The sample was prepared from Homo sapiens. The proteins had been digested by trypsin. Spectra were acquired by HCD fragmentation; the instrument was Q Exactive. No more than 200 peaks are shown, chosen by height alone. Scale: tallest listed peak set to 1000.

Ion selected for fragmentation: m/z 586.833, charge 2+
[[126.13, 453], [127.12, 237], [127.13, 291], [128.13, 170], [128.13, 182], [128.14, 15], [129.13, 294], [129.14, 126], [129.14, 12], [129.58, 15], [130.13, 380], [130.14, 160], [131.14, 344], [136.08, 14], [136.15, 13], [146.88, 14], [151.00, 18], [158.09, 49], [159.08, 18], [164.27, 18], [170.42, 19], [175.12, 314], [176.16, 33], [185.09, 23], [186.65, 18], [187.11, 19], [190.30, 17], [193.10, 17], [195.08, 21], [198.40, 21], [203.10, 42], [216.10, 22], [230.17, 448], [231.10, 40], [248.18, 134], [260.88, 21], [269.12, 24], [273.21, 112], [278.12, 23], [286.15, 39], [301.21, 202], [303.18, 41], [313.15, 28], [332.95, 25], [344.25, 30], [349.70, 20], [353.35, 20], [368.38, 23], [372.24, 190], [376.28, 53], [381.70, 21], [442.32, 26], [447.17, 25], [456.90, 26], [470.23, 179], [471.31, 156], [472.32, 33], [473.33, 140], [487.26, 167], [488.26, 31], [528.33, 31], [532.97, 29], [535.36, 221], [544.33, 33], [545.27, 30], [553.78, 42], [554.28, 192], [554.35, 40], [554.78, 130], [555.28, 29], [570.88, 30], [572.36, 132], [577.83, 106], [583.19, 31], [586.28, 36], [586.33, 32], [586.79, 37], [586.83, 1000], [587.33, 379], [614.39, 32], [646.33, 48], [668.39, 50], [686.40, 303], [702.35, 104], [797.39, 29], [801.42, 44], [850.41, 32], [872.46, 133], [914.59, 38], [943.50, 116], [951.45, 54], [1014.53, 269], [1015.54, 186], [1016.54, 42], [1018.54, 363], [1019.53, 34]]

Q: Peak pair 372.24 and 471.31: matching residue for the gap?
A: The observed gap, 99.07, agrees with the residue mass of valine (V), 99.07.

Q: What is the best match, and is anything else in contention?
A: [TMT6plex]-AAVTNPSQR
Confidence: very high

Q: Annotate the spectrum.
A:
reporter 126.13
reporter 127.12
reporter 127.13
reporter 128.13
reporter 128.13
reporter 128.14
reporter 129.13
reporter 129.14
reporter 129.14
reporter 130.13
reporter 130.14
reporter 131.14
y1-NH3+ 158.09
y1+ 175.12
int(PS) 185.09
int(TN) 216.10
whole tag 230.17
a1+ 273.21
y2-NH3+ 286.15
b1+ 301.21
y2+ 303.18
int(TNP) 313.15
a2+ 344.25
b2+ 372.24
y4-NH3+ 470.23
b3+ 471.31
b3+ iso1 472.32
y4+ 487.26
b4-H2O+ 554.35
b4+ 572.36
precursor-H2O++ 577.83
precursor++ 586.83
precursor++ iso1 587.33
b5-H2O+ 668.39
b5+ 686.40
y6+ 702.35
y7+ 801.42
y8+ 872.46

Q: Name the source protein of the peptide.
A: Unconventional myosin-Ig (MYO1G, B0I1T2), residues 120 to 128.

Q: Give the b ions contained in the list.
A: b1, b2, b3, b4 and b5.